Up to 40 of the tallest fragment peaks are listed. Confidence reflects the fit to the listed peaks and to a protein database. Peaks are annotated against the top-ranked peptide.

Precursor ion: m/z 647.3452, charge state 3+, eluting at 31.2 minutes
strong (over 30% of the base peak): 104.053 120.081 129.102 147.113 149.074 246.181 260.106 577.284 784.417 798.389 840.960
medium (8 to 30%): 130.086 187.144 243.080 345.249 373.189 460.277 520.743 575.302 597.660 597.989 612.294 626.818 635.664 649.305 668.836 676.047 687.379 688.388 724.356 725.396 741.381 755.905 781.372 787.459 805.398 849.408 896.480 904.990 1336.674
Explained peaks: 104.053 immonium M; 129.102 y1-H2O; 130.086 y1-NH3; 147.113 y1; 243.080 b2-NH3; 246.181 y2; 260.106 b2; 345.249 y3; 373.189 b3; 460.277 y4; 520.743 b9++; 575.302 y5; 577.284 b10++; 626.818 b11++; 687.379 y12++; 688.388 y6; 755.905 y13++; 784.417 y14++; 787.459 y7; 798.389 b14++; 840.960 y15++; 896.480 y16-NH3++; 904.990 y16++
Best hit: MQLGHDRMAIVLDDVVK - high
Mods: none
Molecular formula: C83H142N24O25S2
Calculated monoisotopic mass: 1939.0019 Da
Bonds covered: 13 of 16
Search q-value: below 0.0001
Protein's organism: Akkermansia muciniphila
Measured neutral mass: 1939.014 Da
Residues the ladder does not order: D6-A9

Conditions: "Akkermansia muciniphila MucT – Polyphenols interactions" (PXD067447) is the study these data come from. The sample originates from Akkermansia muciniphila ATCC BAA-835. Sample conditions: strain: MucT (ATCC BAA-835); material: cells; medium: basal medium; treatment: vehicle control; time: 12 h. Enzyme: trypsin. The peptide ions were fragmented by HCD; the mass spectrometer was Orbitrap Exploris 480.